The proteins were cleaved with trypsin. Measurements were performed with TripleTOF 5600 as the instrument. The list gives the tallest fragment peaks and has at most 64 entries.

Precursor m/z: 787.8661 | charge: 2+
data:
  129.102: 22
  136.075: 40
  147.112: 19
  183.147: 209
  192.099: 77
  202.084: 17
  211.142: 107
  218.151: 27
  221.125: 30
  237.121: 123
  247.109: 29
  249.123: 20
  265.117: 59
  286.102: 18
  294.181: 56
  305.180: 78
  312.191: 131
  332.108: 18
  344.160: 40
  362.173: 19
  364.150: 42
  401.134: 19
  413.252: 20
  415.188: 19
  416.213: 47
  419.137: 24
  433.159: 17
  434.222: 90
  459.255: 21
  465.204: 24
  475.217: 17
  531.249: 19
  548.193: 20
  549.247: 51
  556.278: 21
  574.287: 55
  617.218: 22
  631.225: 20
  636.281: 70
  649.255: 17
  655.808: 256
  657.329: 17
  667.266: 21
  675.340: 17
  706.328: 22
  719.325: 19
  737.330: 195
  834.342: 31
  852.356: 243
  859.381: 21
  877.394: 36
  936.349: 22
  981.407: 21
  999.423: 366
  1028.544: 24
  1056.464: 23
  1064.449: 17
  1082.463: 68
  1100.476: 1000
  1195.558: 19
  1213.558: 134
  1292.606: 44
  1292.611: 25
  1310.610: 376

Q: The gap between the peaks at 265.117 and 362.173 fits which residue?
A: It works out to 97.056, which fits proline (P) (residue mass 97.053).

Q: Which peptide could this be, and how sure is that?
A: YTPITFDTSDESAK 0.99

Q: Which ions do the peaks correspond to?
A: y10 1100.476; y12 1310.610; y9 999.423; y12^2+ 655.808; y8 852.356; internal PI-CO 183.147; y7 737.330; y11 1213.558; internal TPI 312.191; a2 237.121; internal PI 211.142; y4 434.222; y3 305.180; y6 636.281; y10-H2O 1082.463; b2 265.117; internal TPI-H2O 294.181; internal PITFD 574.287; y5 549.247; y4-H2O 416.213; y12-H2O 1292.606; internal TFD 364.150; imm(Y) 136.075; b3-H2O 344.160; y8-H2O 834.342; b2-H2O 247.109; y2 218.151; internal DTSD 419.137; y13^2+ 706.328; y1-H2O 129.102; y9-H2O 981.407; internal PITF 459.255; internal TF 249.123; y5-H2O 531.249; y7-H2O 719.325; y1 147.112; y11-H2O 1195.558; b3 362.173; internal SDE 332.108

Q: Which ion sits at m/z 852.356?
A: The peak at m/z 852.356 is assigned to y8, which represents the last 8 residues (DTSDESAK), charge 1+.

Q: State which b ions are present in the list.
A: b2 and b3.